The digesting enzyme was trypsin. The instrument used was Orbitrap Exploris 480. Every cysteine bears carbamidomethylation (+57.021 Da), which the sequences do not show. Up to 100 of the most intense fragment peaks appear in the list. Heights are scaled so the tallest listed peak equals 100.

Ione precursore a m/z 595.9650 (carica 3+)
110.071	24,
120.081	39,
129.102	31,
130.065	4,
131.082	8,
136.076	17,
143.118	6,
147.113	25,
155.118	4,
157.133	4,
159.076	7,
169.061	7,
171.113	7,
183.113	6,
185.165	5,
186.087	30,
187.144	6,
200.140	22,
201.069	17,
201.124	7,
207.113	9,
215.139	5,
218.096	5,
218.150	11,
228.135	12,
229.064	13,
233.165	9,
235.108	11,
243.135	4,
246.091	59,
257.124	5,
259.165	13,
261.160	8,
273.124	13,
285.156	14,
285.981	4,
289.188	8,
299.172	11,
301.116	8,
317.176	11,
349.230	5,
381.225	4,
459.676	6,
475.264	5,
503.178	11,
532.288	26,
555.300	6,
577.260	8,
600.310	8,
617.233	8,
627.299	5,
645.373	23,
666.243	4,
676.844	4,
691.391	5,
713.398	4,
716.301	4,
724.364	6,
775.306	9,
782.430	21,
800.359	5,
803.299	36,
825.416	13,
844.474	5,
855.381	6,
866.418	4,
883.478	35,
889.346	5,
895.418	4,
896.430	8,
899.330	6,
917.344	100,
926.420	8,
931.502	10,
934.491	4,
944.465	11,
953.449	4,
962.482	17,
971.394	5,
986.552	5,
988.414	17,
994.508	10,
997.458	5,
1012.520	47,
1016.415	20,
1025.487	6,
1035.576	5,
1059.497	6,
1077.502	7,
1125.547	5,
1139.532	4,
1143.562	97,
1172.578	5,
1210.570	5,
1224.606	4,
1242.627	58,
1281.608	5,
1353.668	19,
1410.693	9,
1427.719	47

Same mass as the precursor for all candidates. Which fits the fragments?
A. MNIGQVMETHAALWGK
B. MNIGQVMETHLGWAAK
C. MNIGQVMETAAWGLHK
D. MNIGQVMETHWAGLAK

Answer: B, MNIGQVMETHLGWAAK. How many b and y ions does each candidate match? 9 for A, 13 for B, 8 for C and 10 for D.

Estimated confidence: 0.99
Peak identities: 110.071 imm H, 129.102 y1-H2O, 143.118 internal IG-CO, 147.113 y1, 171.113 internal IG, 186.087 internal GQ, 200.140 y2-H2O, 201.124 y2-NH3, 218.096 a2, 218.150 y2, 228.135 internal NI, 229.064 b2-NH3, 246.091 b2, 285.156 internal NIG, 289.188 y3, 299.172 internal IGQ, 475.264 y4, 532.288 y5, 645.373 y6, 676.844 y12-H2O^2+, 782.430 y7, 883.478 y8, 994.508 y9-H2O, 1012.520 y9, 1125.547 y10-H2O, 1143.562 y10, 1242.627 y11, 1353.668 y12-NH3, 1410.693 y13-NH3, 1427.719 y13